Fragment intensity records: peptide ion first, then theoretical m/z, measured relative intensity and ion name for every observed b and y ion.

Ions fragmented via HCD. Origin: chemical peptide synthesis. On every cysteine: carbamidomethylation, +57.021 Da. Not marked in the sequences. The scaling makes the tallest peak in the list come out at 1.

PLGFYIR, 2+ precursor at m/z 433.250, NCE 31
655.3562,1.000 [y5] 768.4403,0.590 [y6]
175.1190,0.130 [y1] 211.1441,0.110 [b2]
598.3348,0.060 [y4] 451.2664,0.050 [y3]
268.1656,0.040 [b3] 288.2030,0.020 [y2]

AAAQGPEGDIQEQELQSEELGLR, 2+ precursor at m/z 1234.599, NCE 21
1064.0137,1.000 [y19(2+)] 803.4258,0.734 [y7]
345.2245,0.617 [y3] 1163.5615,0.585 [y21(2+)]
1128.0430,0.479 [y20(2+)] 1035.5029,0.468 [y18(2+)]
931.4843,0.404 [y8] 175.1190,0.362 [y1]
910.4265,0.351 [b10] 1558.7708,0.319 [y13]
458.3085,0.298 [y4] 587.3511,0.298 [y5]
1044.5684,0.298 [y9] 625.2940,0.277 [b7]
1173.6110,0.277 [y10] 797.3424,0.255 [b9]
1038.4851,0.245 [b11] 1301.6696,0.245 [y11]
1430.7122,0.245 [y12] 1167.5277,0.223 [b12]
716.3937,0.181 [y6] 1665.7715,0.181 [b16]
1424.6288,0.170 [b14] 1537.7129,0.170 [b15]
1295.5862,0.149 [b13] 399.1987,0.128 [b5]
1671.8549,0.128 [y14] 1843.9032,0.128 [y16]
342.1772,0.117 [b4] 682.3155,0.085 [b8]
288.2030,0.074 [y2] 1199.0801,0.064 [y22(2+)]
1786.8817,0.064 [y15] 1881.8461,0.053 [b18]
214.1186,0.043 [b3] 1752.8035,0.043 [b17]
143.0815,0.021 [b2] 496.2514,0.011 [b6]

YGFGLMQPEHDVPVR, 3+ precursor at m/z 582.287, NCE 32
948.4897,1.000 [y8] 474.7485,0.510 [y8(2+)]
689.3508,0.430 [y12(2+)] 221.0921,0.400 [b2]
470.3085,0.340 [y4] 371.2401,0.320 [y3]
604.2980,0.230 [y10(2+)] 791.3958,0.200 [y14(2+)]
361.7008,0.180 [y6(2+)] 722.3944,0.160 [y6]
585.3355,0.150 [y5] 175.1190,0.130 [y1]
762.8850,0.130 [y13(2+)] 1076.5483,0.130 [y9]
660.8401,0.110 [y11(2+)] 1207.5889,0.070 [y10]
851.4370,0.060 [y7] 425.1819,0.050 [b4]
538.7778,0.050 [y9(2+)] 368.1605,0.040 [b3]
426.2221,0.020 [y7(2+)] 538.2660,0.020 [b5]
797.3651,0.020 [b7] 274.1874,0.010 [y2]
669.3065,0.010 [b6]

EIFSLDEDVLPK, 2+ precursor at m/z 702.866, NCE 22
815.4146,1.000 [y7] 244.1656,0.900 [y2]
581.8032,0.850 [y10(2+)] 1162.5990,0.850 [y10]
1015.5306,0.750 [y9] 243.1339,0.680 [b2]
928.4986,0.440 [y8] 357.2496,0.320 [y3]
390.2024,0.210 [b3] 700.3876,0.190 [y6]
1161.5674,0.110 [b10] 477.2344,0.100 [b4]
571.3450,0.100 [y5] 1048.4833,0.090 [b9]
508.2690,0.080 [y9(2+)] 590.3184,0.080 [b5]
456.3181,0.040 [y4] 147.1128,0.030 [y1]
464.7529,0.030 [y8(2+)] 638.3452,0.030 [y11(2+)]
705.3454,0.030 [b6] 949.4149,0.030 [b8]

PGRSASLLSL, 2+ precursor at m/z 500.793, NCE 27
782.4519,1.000 [b8] 219.1339,0.740 [y2]
669.3679,0.660 [b7] 435.2456,0.330 [b9(2+)]
391.7296,0.320 [b8(2+)] 132.1019,0.200 [y1]
335.1876,0.180 [b7(2+)] 869.4839,0.170 [b9]
332.2180,0.050 [y3] 556.2838,0.040 [b6]
469.2518,0.030 [b5] 311.1826,0.010 [b3]
903.5258,0.010 [y9]

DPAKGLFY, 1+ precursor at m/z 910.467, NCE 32
284.1241,1.000 [b3] 582.3246,0.880 [b6]
627.3501,0.840 [y5] 469.2405,0.810 [b5]
795.4399,0.760 [y7] 213.0870,0.680 [b2]
729.3930,0.460 [b7] 412.2191,0.450 [b4]
698.3872,0.150 [y6] 329.1496,0.130 [y2]

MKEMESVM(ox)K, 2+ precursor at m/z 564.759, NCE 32
869.3743,1.000 [y7] 499.2383,0.700 [y8(2+)]
260.1427,0.440 [b2] 740.3317,0.420 [y6]
389.1853,0.400 [b3] 294.1482,0.360 [y2]
147.1128,0.320 [y1] 609.2913,0.220 [y5]
997.4693,0.220 [y8] 480.2487,0.170 [y4]
393.2166,0.080 [y3] 835.3688,0.070 [b7]
520.2258,0.050 [b4] 649.2684,0.050 [b5]
982.4042,0.040 [b8]